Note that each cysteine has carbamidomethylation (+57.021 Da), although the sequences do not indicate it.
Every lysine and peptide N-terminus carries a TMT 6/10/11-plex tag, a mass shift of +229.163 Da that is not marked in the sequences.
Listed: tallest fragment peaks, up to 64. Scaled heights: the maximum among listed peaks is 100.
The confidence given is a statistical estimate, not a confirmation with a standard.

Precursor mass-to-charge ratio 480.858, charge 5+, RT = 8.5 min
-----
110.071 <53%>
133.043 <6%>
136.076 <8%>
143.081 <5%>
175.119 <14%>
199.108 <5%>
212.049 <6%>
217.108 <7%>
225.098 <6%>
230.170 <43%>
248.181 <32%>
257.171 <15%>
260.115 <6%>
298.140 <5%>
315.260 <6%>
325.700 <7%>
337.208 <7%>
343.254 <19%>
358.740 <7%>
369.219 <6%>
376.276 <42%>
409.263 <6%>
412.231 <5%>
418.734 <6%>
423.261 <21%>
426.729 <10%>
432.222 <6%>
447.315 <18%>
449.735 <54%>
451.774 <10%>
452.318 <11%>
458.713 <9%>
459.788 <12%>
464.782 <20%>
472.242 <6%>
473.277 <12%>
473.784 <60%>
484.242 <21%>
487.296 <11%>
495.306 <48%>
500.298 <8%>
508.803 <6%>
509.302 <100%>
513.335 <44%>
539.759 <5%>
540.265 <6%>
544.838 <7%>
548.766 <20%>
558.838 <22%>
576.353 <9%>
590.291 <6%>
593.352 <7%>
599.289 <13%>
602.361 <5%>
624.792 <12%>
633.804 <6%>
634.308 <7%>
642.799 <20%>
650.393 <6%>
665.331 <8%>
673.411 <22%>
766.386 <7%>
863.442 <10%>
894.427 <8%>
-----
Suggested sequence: EKETAVSTEDDSHHK - 0.99
PTMs: only the fixed ones
Elemental formula: C93[13C]12H169N24[15N]3O36
Calculated monoisotopic mass: 2399.2537 Da
Explained intensity: 57%
Bond coverage: 13 of 14
Protein: SPARC-like protein 1 (SPARCL1, Q14515)
Location: 53-67
Termini: one end was not made by the enzyme
Order not fixed by the main ion series: E1-K2
Ions assigned:
-----
110.071 <53%> Imm-H
133.043 <6%> unknown
136.076 <8%> unknown
143.081 <5%> unknown
175.119 <14%> unknown
199.108 <5%> unknown
212.049 <6%> unknown
217.108 <7%> unknown
225.098 <6%> internal SH
230.170 <43%> cleaved tag
248.181 <32%> unknown
257.171 <15%> y2++
260.115 <6%> unknown
298.140 <5%> unknown
315.260 <6%> unknown
325.700 <7%> y3++
337.208 <7%> unknown
343.254 <19%> unknown
358.740 <7%> b2++
369.219 <6%> y4++
376.276 <42%> y1
409.263 <6%> unknown
412.231 <5%> unknown
418.734 <6%> unknown
423.261 <21%> b3++
426.729 <10%> y5++
432.222 <6%> unknown
447.315 <18%> unknown
449.735 <54%> unknown
451.774 <10%> unknown
452.318 <11%> unknown
458.713 <9%> unknown
459.788 <12%> unknown
464.782 <20%> b4-H2O++
472.242 <6%> unknown
473.277 <12%> unknown
473.784 <60%> b4++
484.242 <21%> y6++
487.296 <11%> unknown
495.306 <48%> unknown
500.298 <8%> b5-H2O++
508.803 <6%> unknown
509.302 <100%> b5++
513.335 <44%> y2
539.759 <5%> y7-H2O++
540.265 <6%> y7-H2O++ isotope
544.838 <7%> unknown
548.766 <20%> y7++
558.838 <22%> b6++
576.353 <9%> unknown
590.291 <6%> unknown
593.352 <7%> b7-H2O++
599.289 <13%> y8++
602.361 <5%> unknown
624.792 <12%> unknown
633.804 <6%> y9-H2O++
634.308 <7%> y9-H2O++ isotope
642.799 <20%> y9++
650.393 <6%> y3
665.331 <8%> unknown
673.411 <22%> unknown
766.386 <7%> unknown
863.442 <10%> unknown
894.427 <8%> unknown
-----

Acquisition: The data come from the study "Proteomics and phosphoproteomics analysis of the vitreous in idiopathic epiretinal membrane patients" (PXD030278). The biological source of the sample is Homo sapiens. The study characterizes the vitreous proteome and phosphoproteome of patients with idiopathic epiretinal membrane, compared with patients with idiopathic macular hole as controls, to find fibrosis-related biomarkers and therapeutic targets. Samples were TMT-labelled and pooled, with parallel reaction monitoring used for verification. Protease for the digest: trypsin. MS2 spectra: HCD, acquired on Orbitrap Exploris 480.